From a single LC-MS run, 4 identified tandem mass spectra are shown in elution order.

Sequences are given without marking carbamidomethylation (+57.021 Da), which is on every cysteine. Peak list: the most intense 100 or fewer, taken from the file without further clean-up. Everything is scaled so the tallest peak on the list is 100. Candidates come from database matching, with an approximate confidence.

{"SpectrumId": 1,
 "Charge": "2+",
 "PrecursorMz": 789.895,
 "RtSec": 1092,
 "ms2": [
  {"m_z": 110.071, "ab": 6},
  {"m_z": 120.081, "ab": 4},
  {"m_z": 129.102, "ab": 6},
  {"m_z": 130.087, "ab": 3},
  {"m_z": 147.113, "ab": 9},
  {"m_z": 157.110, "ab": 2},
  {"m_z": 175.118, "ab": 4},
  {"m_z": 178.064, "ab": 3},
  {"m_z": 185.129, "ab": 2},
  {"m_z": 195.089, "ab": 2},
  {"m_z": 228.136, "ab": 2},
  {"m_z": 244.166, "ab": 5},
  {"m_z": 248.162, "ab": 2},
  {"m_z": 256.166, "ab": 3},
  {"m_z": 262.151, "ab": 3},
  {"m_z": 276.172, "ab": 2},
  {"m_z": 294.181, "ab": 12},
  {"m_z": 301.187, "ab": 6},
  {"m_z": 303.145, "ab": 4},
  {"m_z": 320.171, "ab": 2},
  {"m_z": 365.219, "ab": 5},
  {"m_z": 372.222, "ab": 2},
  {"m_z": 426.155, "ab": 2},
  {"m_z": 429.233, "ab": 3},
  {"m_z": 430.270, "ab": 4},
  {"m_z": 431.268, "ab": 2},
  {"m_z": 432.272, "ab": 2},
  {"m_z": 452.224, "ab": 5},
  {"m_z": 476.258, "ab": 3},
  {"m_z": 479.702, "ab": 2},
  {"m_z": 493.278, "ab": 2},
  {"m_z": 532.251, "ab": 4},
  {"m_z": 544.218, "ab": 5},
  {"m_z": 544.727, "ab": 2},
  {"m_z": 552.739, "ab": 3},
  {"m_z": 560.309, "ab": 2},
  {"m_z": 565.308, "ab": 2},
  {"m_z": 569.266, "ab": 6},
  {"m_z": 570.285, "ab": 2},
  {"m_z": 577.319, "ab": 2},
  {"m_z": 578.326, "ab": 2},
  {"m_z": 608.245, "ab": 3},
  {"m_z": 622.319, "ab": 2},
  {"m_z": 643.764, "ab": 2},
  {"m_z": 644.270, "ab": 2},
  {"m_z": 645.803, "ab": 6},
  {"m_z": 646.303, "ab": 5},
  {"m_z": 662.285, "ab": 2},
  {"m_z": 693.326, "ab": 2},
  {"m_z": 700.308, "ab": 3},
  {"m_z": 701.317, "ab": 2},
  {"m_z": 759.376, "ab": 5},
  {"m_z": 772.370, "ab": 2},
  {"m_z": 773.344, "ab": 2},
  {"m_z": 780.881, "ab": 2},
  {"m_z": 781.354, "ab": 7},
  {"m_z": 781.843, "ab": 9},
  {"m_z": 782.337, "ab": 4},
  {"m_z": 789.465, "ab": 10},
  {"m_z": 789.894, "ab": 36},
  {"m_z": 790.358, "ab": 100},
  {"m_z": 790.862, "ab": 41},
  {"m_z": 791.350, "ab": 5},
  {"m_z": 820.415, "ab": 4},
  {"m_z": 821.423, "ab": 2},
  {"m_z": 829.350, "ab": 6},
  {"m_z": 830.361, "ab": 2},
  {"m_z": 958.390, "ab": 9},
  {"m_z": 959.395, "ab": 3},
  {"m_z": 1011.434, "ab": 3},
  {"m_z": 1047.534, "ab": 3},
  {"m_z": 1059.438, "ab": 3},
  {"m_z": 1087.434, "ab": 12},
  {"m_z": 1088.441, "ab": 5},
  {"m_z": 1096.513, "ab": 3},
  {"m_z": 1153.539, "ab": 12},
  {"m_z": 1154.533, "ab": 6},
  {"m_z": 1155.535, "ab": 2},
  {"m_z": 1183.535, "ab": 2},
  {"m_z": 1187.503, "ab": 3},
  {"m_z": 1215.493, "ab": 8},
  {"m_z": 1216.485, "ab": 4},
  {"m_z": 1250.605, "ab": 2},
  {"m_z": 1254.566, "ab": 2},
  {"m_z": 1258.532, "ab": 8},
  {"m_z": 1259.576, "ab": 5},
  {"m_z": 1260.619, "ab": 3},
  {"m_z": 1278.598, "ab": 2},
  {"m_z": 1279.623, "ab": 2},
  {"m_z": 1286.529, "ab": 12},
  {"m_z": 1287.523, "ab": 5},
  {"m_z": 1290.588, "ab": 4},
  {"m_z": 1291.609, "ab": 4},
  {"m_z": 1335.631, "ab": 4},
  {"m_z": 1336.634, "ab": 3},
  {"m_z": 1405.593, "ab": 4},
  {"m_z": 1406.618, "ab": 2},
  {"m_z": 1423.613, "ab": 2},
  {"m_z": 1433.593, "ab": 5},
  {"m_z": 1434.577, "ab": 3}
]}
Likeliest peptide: YRPDVQPYSTAGPK
How sure: 0.99
Intensity explained: 20% | Backbone bonds with an ion: 8 of 13 | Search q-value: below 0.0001 | Protein match: Zona occludens protein 1 (TJP1, A0AAA9S4Y0) | Taxon: Bos taurus | Observed mass: 1577.775 Da
Matched peaks:
147.113	y1 +K
244.166	y2 +P
301.187	y3 +G
372.222	y4 +A
560.309	y6 +ST
820.415	y8 +PY
1047.534	y10 +VQ
320.171	b2 +YR
532.251	b4 +PD
759.376	b6 +VQ
1278.598	b11
1335.631	b12 +G
129.102	y1-H2O
130.087	y1-NH3
303.145	b2-NH3
1260.619	b11-H2O
1250.605	a11
780.881	precursor-H2O²⁺
789.894	precursor²⁺
821.423	y8 M+1
1336.634	b12 M+1
Probably mixed in: RPAEDMEEEQAFK [z=2] - y2 294.181, y3 365.219, y4 493.278, b5 569.266, y5 622.319, b6 700.308, b7 829.350, b8 958.390, b9 1087.434, b10 1215.493, b11 1286.529, b12 1433.593

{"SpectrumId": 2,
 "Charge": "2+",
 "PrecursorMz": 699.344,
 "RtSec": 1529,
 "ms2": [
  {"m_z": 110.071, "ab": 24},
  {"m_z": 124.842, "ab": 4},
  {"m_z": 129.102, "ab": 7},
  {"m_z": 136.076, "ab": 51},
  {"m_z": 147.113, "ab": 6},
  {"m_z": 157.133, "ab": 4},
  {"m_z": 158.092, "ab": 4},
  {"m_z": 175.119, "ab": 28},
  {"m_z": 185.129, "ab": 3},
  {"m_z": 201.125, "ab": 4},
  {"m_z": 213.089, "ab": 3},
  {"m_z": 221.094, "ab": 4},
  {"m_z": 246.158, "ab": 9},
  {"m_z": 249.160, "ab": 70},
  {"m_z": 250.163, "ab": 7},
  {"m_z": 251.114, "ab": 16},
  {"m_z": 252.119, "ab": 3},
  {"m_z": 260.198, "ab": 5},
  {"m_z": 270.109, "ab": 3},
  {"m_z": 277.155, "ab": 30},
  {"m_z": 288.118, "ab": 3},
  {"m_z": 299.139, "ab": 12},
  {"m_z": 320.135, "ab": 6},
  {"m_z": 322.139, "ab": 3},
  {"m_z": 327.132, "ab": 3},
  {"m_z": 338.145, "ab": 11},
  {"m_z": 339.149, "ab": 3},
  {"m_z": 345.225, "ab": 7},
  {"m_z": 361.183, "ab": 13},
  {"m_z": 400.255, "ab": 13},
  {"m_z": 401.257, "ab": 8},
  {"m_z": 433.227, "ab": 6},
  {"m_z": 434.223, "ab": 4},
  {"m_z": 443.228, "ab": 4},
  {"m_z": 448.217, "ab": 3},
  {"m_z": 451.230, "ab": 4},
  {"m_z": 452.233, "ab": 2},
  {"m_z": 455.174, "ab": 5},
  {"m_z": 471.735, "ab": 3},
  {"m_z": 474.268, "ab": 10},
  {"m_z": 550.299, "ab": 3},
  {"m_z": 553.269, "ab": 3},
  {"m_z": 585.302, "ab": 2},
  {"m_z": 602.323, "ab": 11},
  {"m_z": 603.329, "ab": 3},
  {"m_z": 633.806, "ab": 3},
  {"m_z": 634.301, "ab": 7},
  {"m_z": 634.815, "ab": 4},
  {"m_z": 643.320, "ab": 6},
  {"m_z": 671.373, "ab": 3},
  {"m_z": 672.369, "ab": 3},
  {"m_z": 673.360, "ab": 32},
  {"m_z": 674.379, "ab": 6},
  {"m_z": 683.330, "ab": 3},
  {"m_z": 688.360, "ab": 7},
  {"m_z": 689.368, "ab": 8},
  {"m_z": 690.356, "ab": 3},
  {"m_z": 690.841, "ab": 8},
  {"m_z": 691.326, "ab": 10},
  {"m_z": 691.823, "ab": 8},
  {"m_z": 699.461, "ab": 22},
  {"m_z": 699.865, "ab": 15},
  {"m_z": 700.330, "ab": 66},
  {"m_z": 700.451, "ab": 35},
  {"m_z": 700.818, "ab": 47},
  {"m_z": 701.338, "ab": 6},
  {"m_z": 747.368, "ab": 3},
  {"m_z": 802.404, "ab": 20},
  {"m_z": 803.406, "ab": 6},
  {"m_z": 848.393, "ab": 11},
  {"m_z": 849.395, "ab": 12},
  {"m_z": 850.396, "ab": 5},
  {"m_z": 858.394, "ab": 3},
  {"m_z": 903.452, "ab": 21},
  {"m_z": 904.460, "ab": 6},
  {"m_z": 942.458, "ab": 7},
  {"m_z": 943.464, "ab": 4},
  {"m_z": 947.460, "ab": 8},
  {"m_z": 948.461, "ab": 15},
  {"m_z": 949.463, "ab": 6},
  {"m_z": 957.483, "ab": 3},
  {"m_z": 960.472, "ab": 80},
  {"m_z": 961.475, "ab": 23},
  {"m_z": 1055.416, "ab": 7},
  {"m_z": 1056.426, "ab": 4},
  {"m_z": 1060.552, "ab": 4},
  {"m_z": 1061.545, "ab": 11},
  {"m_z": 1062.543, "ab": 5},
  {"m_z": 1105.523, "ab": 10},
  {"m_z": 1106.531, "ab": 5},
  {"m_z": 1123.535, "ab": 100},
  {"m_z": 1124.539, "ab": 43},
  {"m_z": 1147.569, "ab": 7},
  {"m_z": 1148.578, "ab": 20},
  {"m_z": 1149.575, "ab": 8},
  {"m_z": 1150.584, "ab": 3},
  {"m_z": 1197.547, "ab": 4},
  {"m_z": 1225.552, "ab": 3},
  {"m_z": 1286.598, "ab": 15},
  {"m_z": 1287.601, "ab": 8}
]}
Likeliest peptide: (ac)-AHSLVCPETVSR
How sure: 0.99
Intensity explained: 13% | Backbone bonds with an ion: 6 of 11 | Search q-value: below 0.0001 | Protein match: Nuclear receptor 2C2-associated protein (NR2C2AP, Q58DU8) | Taxon: Bos taurus | Observed mass: 1396.673 Da
Matched peaks:
175.119	y1 +R
688.360	y6
848.393	y7 +C
947.460	y8 +V
1060.552	y9 +L
1147.569	y10 +S
251.114	b2 +(ac)-AH
338.145	b3 +S
451.230	b4 +L
550.299	b5 +V
158.092	y1-NH3
320.135	b3-H2O
110.071	immonium H
252.119	b2 M+1
339.149	b3 M+1
452.233	b4 M+1
849.395	y7 M+1
850.396	y7 M+2

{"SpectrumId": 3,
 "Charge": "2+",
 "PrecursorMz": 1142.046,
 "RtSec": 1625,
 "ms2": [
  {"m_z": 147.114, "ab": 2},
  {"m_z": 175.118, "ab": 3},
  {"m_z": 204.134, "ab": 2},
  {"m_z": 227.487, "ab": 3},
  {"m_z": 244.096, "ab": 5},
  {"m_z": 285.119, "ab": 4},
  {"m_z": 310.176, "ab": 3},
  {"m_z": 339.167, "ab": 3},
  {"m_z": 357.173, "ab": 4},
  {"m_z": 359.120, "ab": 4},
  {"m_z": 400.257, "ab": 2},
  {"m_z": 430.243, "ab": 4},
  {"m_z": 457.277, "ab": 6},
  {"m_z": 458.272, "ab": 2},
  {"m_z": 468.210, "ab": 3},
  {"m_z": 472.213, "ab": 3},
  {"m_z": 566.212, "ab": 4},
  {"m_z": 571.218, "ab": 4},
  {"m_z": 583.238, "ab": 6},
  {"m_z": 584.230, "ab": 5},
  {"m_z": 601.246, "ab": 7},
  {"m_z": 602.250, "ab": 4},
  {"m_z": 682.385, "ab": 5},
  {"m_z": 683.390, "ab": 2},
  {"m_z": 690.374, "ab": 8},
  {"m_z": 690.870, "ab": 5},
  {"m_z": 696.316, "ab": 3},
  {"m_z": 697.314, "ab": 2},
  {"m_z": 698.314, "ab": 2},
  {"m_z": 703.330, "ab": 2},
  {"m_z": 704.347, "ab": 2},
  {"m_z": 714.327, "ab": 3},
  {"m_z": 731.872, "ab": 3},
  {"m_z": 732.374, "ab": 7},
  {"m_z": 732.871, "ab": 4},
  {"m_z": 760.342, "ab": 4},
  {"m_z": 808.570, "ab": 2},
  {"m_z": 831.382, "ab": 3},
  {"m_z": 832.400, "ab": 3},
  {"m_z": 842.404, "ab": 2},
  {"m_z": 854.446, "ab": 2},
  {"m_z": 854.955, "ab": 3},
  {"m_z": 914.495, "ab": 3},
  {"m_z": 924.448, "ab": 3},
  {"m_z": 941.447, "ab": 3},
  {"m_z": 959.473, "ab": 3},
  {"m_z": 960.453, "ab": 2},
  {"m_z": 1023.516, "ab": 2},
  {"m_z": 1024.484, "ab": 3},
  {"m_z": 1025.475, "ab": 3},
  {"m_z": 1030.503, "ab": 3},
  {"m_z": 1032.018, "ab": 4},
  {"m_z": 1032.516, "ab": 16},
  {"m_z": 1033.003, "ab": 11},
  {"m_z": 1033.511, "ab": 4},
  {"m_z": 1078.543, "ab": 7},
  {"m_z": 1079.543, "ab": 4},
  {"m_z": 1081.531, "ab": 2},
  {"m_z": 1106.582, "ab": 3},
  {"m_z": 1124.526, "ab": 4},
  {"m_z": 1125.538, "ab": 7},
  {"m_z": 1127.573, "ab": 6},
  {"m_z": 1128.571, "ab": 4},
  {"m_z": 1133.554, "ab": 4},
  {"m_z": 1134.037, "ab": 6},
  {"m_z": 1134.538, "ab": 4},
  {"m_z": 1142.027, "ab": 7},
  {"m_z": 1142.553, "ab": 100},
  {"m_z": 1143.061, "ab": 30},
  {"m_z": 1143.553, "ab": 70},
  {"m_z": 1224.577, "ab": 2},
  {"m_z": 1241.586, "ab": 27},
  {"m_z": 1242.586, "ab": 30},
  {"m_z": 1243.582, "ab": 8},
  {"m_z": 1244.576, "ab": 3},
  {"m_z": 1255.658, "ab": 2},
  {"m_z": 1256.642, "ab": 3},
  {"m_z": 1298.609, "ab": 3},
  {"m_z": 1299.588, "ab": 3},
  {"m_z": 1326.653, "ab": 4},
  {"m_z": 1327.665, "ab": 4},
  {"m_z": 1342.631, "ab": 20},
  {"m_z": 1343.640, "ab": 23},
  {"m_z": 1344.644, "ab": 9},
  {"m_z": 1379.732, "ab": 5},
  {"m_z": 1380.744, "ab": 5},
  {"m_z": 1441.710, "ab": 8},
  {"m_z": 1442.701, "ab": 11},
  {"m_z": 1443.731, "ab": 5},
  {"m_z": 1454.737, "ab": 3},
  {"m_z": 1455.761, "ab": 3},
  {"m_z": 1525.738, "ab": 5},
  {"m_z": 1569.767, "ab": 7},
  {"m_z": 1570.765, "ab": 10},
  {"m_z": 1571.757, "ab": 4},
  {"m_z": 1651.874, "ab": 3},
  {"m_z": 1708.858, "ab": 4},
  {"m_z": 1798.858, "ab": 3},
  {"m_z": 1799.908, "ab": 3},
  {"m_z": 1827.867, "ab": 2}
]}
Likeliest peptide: ELNEDIQVTPNAQQGSESPAR
How sure: 0.99
Intensity explained: 35% | Backbone bonds with an ion: 12 of 20 | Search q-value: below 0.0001 | Protein match: Envoplakin (EVPL, E1B9N6) | Taxon: Bos taurus | Observed mass: 2282.077 Da
Matched peaks:
175.118	y1 +R
430.243	y4 +SPA
703.330	y7 +GSE
831.382	y8 +Q
959.473	y9 +Q
1030.503	y10 +A
1241.586	y12 +PN
1342.631	y13 +T
1441.710	y14 +V
1569.767	y15 +Q
357.173	b3 +ELN
601.246	b5 +ED
714.327	b6 +I
842.404	b7 +Q
941.447	b8 +V
1224.577	y12-NH3
339.167	b3-H2O
468.210	b4-H2O
583.238	b5-H2O
584.230	b5-NH3
696.316	b6-H2O
924.448	b8-NH3
1024.484	b9-H2O
1025.475	b9-NH3
1133.554	precursor-NH3²⁺
359.120	int NED
602.250	b5 M+1
697.314	b6-H2O M+1
698.314	b6-H2O M+2
1242.586	y12 M+1
1243.582	y12 M+2
1244.576	y12 M+3
1343.640	y13 M+1
1344.644	y13 M+2
1442.701	y14 M+1
1570.765	y15 M+1
1571.757	y15 M+2

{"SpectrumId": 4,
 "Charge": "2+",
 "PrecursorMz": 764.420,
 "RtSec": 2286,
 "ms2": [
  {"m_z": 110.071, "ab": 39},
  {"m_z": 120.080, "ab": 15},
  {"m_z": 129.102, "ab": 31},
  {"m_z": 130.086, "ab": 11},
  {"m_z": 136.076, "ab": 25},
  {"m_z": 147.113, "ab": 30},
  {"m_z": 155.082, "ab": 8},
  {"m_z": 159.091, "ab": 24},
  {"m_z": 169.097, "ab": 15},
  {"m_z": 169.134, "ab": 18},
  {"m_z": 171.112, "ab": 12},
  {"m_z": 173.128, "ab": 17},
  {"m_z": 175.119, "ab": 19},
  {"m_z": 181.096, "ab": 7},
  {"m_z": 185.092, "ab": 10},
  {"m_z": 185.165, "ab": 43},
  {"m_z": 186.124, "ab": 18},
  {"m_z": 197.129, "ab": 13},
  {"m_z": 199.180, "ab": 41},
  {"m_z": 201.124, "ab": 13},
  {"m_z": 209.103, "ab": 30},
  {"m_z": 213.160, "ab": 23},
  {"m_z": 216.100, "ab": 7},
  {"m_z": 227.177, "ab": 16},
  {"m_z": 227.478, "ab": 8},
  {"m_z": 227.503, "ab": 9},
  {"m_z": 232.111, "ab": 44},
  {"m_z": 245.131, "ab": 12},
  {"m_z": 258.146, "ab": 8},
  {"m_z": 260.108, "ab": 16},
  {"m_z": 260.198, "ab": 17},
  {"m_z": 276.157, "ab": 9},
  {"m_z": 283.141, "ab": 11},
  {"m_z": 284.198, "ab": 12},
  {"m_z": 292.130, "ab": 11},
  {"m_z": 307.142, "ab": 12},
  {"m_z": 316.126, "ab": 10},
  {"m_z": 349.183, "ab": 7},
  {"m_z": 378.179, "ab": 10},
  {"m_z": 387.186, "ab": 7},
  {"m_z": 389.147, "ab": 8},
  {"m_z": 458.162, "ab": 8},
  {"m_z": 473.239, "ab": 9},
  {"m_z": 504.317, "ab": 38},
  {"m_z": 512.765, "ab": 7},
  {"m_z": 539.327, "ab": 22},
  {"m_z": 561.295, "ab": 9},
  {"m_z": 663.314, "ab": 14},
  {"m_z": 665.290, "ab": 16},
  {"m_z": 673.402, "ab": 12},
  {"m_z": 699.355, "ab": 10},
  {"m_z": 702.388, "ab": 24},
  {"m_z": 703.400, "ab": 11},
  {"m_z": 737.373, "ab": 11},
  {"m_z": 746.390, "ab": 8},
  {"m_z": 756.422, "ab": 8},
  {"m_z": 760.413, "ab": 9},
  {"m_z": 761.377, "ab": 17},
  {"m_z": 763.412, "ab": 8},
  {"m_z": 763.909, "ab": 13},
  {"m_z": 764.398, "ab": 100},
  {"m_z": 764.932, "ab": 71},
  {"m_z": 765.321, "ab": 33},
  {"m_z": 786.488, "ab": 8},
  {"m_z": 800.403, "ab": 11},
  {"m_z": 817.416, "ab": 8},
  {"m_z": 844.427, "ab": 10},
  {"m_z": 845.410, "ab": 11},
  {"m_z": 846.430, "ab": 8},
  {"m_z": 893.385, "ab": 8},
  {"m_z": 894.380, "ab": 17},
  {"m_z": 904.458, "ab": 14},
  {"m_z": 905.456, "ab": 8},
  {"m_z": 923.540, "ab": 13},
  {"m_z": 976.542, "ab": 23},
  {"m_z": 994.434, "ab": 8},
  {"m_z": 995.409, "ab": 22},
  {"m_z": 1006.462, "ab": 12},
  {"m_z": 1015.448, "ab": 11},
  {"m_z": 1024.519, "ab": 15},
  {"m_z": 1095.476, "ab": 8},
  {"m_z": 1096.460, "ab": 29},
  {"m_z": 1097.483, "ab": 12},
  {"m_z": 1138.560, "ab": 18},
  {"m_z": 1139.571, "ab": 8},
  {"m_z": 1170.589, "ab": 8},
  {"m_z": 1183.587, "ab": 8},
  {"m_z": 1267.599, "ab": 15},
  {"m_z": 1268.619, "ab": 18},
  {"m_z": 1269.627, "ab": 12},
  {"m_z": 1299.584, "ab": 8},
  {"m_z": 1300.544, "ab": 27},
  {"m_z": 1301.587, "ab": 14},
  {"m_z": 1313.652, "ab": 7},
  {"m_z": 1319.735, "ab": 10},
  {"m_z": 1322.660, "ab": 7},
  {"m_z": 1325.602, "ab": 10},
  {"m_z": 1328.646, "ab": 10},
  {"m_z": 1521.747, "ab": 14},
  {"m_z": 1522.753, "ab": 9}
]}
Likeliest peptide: HANTKPFEVPFLK
How sure: 0.99
Intensity explained: 17% | Backbone bonds with an ion: 6 of 12 | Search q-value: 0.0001 | Protein match: Nudix hydrolase 5 (NUDT5, A0AAA9TPZ1) | Taxon: Bos taurus | Observed mass: 1526.825 Da
Matched peaks:
147.113	y1 +K
260.198	y2 +L
504.317	y4 +PF
976.542	y8
1319.735	y11 +NTK
209.103	b2 +HA
1024.519	b9
512.765	b9²⁺
561.295	b10²⁺ +P
129.102	y1-H2O
130.086	y1-NH3
110.071	immonium H
120.080	immonium F

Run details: Sample from Bos taurus. Rumen epithelium ground in liquid nitrogen, lysed in urea buffer, reduced, alkylated, acetone precipitated, trypsin digested and C18 desalted. Label-free nanoLC-MS/MS on a C18 column with a Q Exactive HF, data-dependent top-40 HCD. Sample conditions: strain: Holstein; material: rumen epithelium. Proteins were cut into peptides with trypsin. Acquired on Q Exactive HF with HCD.